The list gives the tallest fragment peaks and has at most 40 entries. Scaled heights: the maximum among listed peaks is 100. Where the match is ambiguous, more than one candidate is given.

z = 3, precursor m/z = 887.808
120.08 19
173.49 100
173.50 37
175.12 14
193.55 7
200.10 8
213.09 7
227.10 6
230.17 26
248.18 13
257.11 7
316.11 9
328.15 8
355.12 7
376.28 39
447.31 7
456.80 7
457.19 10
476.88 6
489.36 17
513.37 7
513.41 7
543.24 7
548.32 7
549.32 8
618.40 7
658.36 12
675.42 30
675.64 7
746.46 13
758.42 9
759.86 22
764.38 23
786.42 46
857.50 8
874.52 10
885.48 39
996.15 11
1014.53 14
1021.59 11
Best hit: (tmt)-IDEAQVEQDAQALFQAGELK(tmt), 0.99
Modified residues: a TMT 6/10/11-plex tag on the N-terminus and a TMT 6/10/11-plex tag on K20
Chemical formula: C111[13C]8H191N27[15N]2O39
Calculated mass: 2660.4063 Da
Share of listed intensity explained: 47%
Bond coverage: 11 of 19
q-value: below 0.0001
Ions assigned:
immonium F 120.08
internal-AQ 200.10
intact tag 230.17
internal-DEA 316.11
y1+ 376.28
y2+ 489.36
y3+ 618.40
b4+ 658.36
y4+ 675.42
y5+ 746.46
a5+ 758.42
b5+ 786.42
y6+ 874.52
b6+ 885.48
b7+ 1014.53
y7+ 1021.59

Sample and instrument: The analysed material came from Sus scrofa domesticus. Sample details: strain: Large White; material: myocardial tissue. The proteins underwent trypsin digestion. The spectra come from Orbitrap Fusion, and fragmentation was by HCD.